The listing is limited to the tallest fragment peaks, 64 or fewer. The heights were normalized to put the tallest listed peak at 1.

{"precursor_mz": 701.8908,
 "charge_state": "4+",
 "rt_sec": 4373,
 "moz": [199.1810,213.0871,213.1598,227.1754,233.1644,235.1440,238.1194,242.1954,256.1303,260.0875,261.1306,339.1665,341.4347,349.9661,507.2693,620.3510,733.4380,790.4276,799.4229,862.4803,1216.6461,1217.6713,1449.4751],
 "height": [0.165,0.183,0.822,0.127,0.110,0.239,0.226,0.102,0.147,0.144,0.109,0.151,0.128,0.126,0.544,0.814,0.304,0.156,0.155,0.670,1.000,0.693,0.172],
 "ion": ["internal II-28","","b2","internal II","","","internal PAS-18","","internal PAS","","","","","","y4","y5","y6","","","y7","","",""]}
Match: LVITNLHAGLGANNVTPASVEIIFNAR, probability 60%
Observed mass: 2803.534 Da

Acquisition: Recorded for this sample: organism: Helicobacter pylori. Enzymatic digestion was performed using trypsin.